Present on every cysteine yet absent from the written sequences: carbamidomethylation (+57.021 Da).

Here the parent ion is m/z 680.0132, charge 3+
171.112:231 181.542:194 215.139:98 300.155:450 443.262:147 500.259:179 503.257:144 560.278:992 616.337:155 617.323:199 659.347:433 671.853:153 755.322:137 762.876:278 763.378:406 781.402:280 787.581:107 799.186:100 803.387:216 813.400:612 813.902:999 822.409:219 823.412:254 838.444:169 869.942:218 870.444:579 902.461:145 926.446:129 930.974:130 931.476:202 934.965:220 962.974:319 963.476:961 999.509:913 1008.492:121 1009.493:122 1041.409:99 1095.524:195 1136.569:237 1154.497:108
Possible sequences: {"LGELTM[Oxidation]QLHPVADSSPAGAK": "99%"}
Mods: oxidation on M6; Theoretical neutral mass: 2037.0201 Da; Precursor mass error: -1.1 ppm; Share of listed intensity explained: 61%; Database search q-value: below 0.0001; From protein: BPTF-associated chromatin complex component 1 (BACC1, Q8IXM2); Residues: 22-41; Neutral mass: 2037.018 Da; Residues whose order the peaks leave open: M6-L8, A12-D13, P16-K20
Peak identities: 171.11 b2 | 215.14 internal-LT | 300.16 b3 | 443.26 y5 | 500.26 y11²⁺ | 560.28 b10-NH3²⁺ | 617.32 y7 | 762.88 y15²⁺ | 763.38 y15²⁺ iso1 | 781.40 y16-CH4SO²⁺ | 803.39 y9 | 813.40 y16²⁺ | 813.90 y16²⁺ iso1 | 869.94 y17²⁺ | 902.46 b8 | 930.97 y19-CH4SO²⁺ | 931.48 y19-CH4SO²⁺ iso1 | 962.97 y19²⁺ | 999.51 y11 | 1136.57 b10

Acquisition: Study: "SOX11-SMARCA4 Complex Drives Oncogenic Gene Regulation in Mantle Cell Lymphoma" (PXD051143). This one is from Homo sapiens. Sample details: strain: JVM2; material: nuclear protein extract; genotype: BioID2-SOX11 fusion; treatment: doxycycline 0.1 ug/mL and biotin 50 uM; time: 24 h; extract: streptavidin pull-down of biotinylated proteins. The peptides result from digestion with trypsin. Run on Orbitrap Fusion Lumos, fragmented with HCD.